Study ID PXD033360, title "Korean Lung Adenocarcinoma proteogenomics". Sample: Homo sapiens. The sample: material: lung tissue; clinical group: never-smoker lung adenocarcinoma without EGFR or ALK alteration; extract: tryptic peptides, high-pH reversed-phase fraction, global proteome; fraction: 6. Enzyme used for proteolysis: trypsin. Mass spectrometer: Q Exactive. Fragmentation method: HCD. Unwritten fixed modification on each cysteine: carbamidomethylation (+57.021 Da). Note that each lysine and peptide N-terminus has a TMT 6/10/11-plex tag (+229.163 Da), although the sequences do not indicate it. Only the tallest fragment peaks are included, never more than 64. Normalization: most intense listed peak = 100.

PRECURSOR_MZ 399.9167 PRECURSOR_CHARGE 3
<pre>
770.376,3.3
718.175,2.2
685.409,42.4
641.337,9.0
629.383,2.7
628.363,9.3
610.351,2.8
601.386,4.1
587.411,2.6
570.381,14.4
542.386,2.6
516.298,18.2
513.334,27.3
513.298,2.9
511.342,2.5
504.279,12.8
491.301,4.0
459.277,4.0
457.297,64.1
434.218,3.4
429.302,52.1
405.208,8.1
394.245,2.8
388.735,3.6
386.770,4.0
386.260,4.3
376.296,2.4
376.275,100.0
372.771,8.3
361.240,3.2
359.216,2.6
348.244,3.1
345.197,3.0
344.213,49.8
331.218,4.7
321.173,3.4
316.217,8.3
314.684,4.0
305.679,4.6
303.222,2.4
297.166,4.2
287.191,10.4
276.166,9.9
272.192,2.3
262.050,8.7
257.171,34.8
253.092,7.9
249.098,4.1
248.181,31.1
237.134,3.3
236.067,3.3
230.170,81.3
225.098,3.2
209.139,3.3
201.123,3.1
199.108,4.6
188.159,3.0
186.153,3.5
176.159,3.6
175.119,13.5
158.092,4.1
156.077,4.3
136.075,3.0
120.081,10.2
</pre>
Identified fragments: y1 +K at 376.28; y2 +H at 513.33; y2^2 at 257.17; y3 +D at 628.36; y3^2 at 314.68; b1 +G at 287.19; b2 +G at 344.21; b3 +I at 457.30; b4 +L at 570.38; b5 +D at 685.41; y3-H2O at 610.35; y3-H2O^2 at 305.68; a2 at 316.22; a3 at 429.30; a4 at 542.39; precursor-NH3^3 at 394.25; int(DH-CO) at 225.10; int(DH) at 253.09; tag ion at 230.17
Sequences that fit:
- GGILDHK	98%
Modifications: only the fixed ones
Elemental formula: C48[13C]8H94N12[15N]2O14
Precursor error: -0.0 ppm
Explained intensity: 68%
Bonds covered: 6 of 6
Protein match: Mannosyl-oligosaccharide 1,2-alpha-mannosidase IC (MAN1C1, Q9NR34)
Protein positions: 441-447
Observed mass: 1196.728 Da